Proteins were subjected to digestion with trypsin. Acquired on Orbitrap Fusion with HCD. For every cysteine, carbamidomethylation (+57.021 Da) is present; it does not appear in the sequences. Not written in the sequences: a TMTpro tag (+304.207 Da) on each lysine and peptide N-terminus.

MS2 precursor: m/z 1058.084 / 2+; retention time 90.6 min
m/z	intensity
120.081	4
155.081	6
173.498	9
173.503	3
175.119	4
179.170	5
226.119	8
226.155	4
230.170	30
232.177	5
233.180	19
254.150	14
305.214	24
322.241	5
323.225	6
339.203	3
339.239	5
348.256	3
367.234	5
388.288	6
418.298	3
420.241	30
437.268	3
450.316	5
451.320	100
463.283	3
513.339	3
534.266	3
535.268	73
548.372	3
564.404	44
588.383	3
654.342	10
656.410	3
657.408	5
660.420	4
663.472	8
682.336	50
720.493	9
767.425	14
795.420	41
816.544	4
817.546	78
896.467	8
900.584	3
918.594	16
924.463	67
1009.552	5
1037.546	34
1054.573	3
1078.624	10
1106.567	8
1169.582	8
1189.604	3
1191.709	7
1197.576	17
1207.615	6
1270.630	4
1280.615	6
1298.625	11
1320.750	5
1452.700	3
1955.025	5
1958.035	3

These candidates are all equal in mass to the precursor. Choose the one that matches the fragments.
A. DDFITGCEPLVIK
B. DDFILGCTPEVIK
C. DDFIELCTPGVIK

DDFIELCTPGVIK, option C. Tally of matched b and y ions: 10 for A, 9 for B and 18 for C.

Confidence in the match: secure, 99%
Fragment assignments: F immonium 120.08; internal PG 155.08; internal PGV 254.15; intact tag 305.21; internal PGVI 367.23; b1 420.24; y1 451.32; b2 535.27; y2 564.40; a3 654.34; y3 663.47; b3 682.34; y4 720.49; a4 767.43; b4 795.42; y5 817.55; a5 896.47; y6-H2O 900.58; y6 918.59; b5 924.46; a6 1009.55; b6 1037.55; y7 1078.62; a7 1169.58; y8 1191.71; b7 1197.58; a8 1270.63; b8-H2O 1280.62; b8 1298.63; y9 1320.75; b10 1452.70